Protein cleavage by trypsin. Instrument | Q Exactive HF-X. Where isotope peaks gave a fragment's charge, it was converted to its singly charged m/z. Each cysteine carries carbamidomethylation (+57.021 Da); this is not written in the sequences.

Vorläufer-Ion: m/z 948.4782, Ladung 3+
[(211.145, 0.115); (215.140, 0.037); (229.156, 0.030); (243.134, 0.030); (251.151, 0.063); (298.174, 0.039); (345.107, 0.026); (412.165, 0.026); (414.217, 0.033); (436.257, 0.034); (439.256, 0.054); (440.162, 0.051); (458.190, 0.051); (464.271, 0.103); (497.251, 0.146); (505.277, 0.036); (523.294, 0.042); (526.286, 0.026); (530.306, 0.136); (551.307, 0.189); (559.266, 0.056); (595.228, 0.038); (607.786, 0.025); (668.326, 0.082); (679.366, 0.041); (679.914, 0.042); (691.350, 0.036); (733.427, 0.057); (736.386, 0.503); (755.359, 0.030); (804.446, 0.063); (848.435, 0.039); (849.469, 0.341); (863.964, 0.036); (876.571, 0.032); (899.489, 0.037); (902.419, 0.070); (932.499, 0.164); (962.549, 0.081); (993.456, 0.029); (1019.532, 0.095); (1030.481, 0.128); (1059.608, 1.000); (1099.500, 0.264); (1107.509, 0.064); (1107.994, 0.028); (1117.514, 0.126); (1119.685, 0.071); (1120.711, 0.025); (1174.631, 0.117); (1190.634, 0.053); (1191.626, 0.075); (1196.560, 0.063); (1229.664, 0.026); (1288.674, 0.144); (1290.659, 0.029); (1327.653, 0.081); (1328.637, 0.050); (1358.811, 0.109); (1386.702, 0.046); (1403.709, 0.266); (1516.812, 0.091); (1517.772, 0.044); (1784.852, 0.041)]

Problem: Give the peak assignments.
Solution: 464.271 is y3 +PWR(+6); 551.307 is y4 +S; 679.366 is y5 +Q; 736.386 is y6 +G; 849.469 is y7 +L; 962.549 is y8 +L; 1059.608 is y9 +P; 530.306 is y9 2+; 1174.631 is y10 +D; 1288.674 is y11 +N; 1403.709 is y12 +D; 1516.812 is y13 +I; 863.964 is y15 2+ +PI; 251.151 is b2 +LH; 414.217 is b3 +Y; 595.228 is b4 +T(ph); 902.419 is b7 +PPL; 1030.481 is b8 +Q; 1117.514 is b9 +S; 559.266 is b9 2+; 607.786 is b10 2+ +P; 1327.653 is b11 +I; 1784.852 is b15; 1386.702 is y12-NH3; 497.251 is b4-H3PO4; 691.350 is b6-H3PO4; 804.446 is b7-H3PO4; 932.499 is b8-H3PO4; 1019.532 is b9-H3PO4; 1099.500 is b9-H2O; 1196.560 is b10-H2O; 1229.664 is b11-H3PO4; 211.145 is internal PL; 345.107 is internal DND; 436.257 is internal PPLQ; 439.256 is internal PIID; 458.190 is internal IDND; 668.326 is internal PIIDND

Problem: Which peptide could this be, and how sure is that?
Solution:
1. LHYT(ph)PPLQSPIIDNDPLLGQSPWR(+6) (99%)

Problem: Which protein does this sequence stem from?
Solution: Protein lin-9 homolog (LIN9, Q5TKA1), residues 301 to 324.

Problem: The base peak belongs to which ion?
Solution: The ion observed at m/z 1059.608 is y9. It represents the last 9 residues (PLLGQSPWR), charge 1+.